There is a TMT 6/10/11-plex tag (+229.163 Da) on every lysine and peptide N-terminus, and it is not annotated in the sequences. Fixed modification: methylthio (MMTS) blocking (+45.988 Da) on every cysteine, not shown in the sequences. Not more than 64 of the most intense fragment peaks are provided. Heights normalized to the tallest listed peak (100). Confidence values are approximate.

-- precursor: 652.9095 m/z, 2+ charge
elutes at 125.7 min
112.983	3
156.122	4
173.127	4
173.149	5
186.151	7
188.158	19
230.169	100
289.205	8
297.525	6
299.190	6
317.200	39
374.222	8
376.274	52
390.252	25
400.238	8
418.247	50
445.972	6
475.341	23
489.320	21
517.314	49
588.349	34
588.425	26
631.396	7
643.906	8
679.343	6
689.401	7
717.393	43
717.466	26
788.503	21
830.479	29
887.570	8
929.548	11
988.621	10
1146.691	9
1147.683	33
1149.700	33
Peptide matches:
  STVAQ(deam)LVK, probability 0.99
Modifications: deamidation on Q5 | Molecular formula: C53[13C]8H107N11[15N]2O17 | Monoisotopic mass: 1303.8117 Da | Intensity explained: 79% | Bonds covered: 7 of 7 | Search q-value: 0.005 | Residues the ladder does not order: none
Annotated peaks:
112.983	3 n/a
156.122	4 n/a
173.127	4 n/a
173.149	5 n/a
186.151	7 n/a
188.158	19 n/a
230.169	100 cleaved tag
289.205	8 a(1)
297.525	6 n/a
299.190	6 n/a
317.200	39 b(1)
374.222	8 n/a
376.274	52 y(1)
390.252	25 a(2)
400.238	8 b(2)-H2O
418.247	50 b(2)
445.972	6 n/a
475.341	23 y(2)
489.320	21 a(3)
517.314	49 b(3)
588.349	34 b(4)
588.425	26 y(3)
631.396	7 n/a
643.906	8 precursor-H2O²⁺
679.343	6 n/a
689.401	7 a(5)
717.393	43 b(5)
717.466	26 y(4)
788.503	21 y(5)
830.479	29 b(6)
887.570	8 y(6)
929.548	11 b(7)
988.621	10 y(7)
1146.691	9 n/a
1147.683	33 n/a
1149.700	33 n/a

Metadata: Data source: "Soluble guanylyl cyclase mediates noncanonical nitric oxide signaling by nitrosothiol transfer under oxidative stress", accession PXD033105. Species listed for the study: Mus musculus and Rattus norvegicus. The enzyme used for digestion was trypsin. Source instrument: Q Exactive HF.